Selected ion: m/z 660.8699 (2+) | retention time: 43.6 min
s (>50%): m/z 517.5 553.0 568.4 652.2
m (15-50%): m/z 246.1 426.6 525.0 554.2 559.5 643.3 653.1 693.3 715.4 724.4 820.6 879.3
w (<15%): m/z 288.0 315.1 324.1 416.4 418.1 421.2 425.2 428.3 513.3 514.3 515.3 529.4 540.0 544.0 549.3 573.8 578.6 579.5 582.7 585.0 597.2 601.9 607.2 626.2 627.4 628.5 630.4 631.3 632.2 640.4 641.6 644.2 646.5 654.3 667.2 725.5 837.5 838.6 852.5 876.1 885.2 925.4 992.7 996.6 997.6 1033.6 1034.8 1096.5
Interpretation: SEAPVLAVEHLR
Match probability: 0.99
Calculated monoisotopic mass: 1319.7197 Da | Precursor error: +4.2 ppm | Share of listed intensity explained: 32% | Cleavages seen: 5 of 11 | From protein: Lipoprotein ABC transporter ATP-binding protein (BAE27_04195, A0A1E7YPA6) | Location: 2-13 | Organism: Acidithiobacillus caldus | Measured neutral mass: 1319.725 Da
Matched peaks: 425.2 y3, 517.5 y9^2+ or b10^2+, 544.0 y10-18^2+, 553.0 y10^2+, 597.2 b6, 640.4 a7, 652.2 prec-18^2+, 724.4 y6, 725.5 y6 M+1, 837.5 y7, 838.6 y7 M+1, 1033.6 y9, 1034.8 y9 M+1

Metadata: Organism: Acidithiobacillus caldus. Experimental condition: strain: DSM 8584; genome: GCF_000175575.2; setting: axenic continuous culture, 38 °C; medium: Mackintosh basal salt medium with 5 mM potassium tetrathionate, pH 2.0. Digestion protease: trypsin. MS2 spectra: CID, acquired on LTQ Orbitrap Elite. Expect fragment mass errors of up to 0.5 m/z.